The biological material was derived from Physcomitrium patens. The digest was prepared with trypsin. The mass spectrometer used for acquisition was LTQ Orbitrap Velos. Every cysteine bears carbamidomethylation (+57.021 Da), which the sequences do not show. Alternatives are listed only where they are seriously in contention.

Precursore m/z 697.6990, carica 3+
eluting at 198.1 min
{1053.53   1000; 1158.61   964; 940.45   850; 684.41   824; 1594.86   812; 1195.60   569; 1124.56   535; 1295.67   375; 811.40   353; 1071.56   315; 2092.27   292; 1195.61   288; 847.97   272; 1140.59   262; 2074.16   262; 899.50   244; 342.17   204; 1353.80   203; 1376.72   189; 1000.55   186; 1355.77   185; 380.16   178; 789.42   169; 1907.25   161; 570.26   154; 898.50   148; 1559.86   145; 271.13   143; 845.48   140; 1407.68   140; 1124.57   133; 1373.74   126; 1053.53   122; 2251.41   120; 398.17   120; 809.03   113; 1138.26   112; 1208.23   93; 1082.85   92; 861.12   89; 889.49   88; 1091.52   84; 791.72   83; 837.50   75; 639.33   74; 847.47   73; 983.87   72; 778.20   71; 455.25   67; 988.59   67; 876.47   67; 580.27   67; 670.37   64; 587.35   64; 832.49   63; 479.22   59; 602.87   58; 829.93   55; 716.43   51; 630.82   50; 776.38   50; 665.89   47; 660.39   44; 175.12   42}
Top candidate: (pyro)-QNATVTVVHSATTNPAEIVR - secure
Elemental formula: C89H147N27O31 | Explained intensity: 37% | Backbone bonds with an ion: 9 of 19 | Source protein: Uncharacterized protein (LOC112284233, A0A2K1KBE0) | Position in protein: 242-261 | Taxon: Physcomitrium patens | Residues whose order the peaks leave open: Q1-T4, T6-V8, S10-A11, T13-N14, A16-V19
Annotation:
{1053.53   1000 ?; 1158.61   964 y_11; 940.45   850 ?; 684.41   824 y_6; 1594.86   812 y_15; 1195.60   569 ?; 1124.56   535 ?; 1295.67   375 y_12; 811.40   353 ?; 1071.56   315 ?; 2092.27   292 ?; 1195.61   288 ?; 847.97   272 ?; 1140.59   262 y_11-H2O; 2074.16   262 ?; 899.50   244 y_8; 342.17   204 ?; 1353.80   203 ?; 1376.72   189 y_13-H2O; 1000.55   186 y_9; 1355.77   185 ?; 380.16   178 b_4-H2O; 789.42   169 y_15-NH3 2+; 1907.25   161 ?; 570.26   154 ?; 898.50   148 ?; 1559.86   145 ?; 271.13   143 ?; 845.48   140 ?; 1407.68   140 b_14; 1124.57   133 ?; 1373.74   126 ?; 1053.53   122 ?; 2251.41   120 ?; 398.17   120 b_4; 809.03   113 ?; 1138.26   112 ?; 1208.23   93 ?; 1082.85   92 ?; 861.12   89 ?; 889.49   88 y_17-NH3 2+; 1091.52   84 ?; 791.72   83 ?; 837.50   75 ?; 639.33   74 y_12-H2O 2+; 847.47   73 y_16 2+; 983.87   72 ?; 778.20   71 ?; 455.25   67 ?; 988.59   67 ?; 876.47   67 ?; 580.27   67 b_6-H2O; 670.37   64 ?; 587.35   64 y_5; 832.49   63 ?; 479.22   59 b_5-H2O; 602.87   58 ?; 829.93   55 ?; 716.43   51 ?; 630.82   50 ?; 776.38   50 ?; 665.89   47 ?; 660.39   44 ?; 175.12   42 y_1}